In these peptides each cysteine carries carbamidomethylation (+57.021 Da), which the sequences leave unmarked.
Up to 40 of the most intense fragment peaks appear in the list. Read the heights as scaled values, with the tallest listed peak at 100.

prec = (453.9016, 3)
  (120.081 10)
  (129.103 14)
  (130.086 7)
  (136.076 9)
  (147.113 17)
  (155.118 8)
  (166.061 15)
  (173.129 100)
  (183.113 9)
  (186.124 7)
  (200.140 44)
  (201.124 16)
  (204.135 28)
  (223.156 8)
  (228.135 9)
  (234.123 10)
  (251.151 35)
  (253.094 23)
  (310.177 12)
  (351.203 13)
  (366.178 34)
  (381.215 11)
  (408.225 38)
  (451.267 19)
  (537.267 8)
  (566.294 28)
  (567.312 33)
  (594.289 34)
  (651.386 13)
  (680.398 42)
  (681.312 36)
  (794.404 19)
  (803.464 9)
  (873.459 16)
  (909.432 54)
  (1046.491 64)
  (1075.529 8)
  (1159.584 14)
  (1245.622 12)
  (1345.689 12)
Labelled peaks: imm(F) = 120.081 | y1-H2O = 129.103 | y1-NH3 = 130.086 | y1 = 147.113 | a2 = 173.129 | b2-H2O = 183.113 | y2-H2O = 186.124 | b2 = 201.124 | y2 = 204.135 | internal IH-CO = 223.156 | internal IH = 251.151 | internal HD = 253.094 | y3 = 351.203 | internal IHD = 366.178 | y4 = 408.225 | b4 = 451.267 | y5 = 537.267 | b5 = 566.294 | y6 = 594.289 | y8 = 794.404 | y9 = 909.432 | y10 = 1046.491 | y11 = 1159.584
Plausible peptides:
- SIIHDISGEGFGK, 99%
Modified residues: none
Molecular formula: C60H94N16O20
Theoretical neutral mass: 1358.6830 Da
Precursor mass error: -0.0 ppm
Bonds covered: 10 of 12
Source protein: RNA helicase (LOC113496474, A0A7E5VT89)
Taxon: Trichoplusia ni
Neutral mass: 1358.683 Da
Order taken from the database: S1-I2, I6-S7

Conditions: The study covers Spodoptera frugiperda and Trichoplusia ni. Sample conditions: strain: High Five; material: cells; extract: tryptic peptides, high pH reversed-phase prefractionated; method: MaxQuant Andromeda peak list, HCD FTMS. Protease used: trypsin. Fragment m/z values are singly charged equivalents where a charge could be assigned, and as recorded otherwise.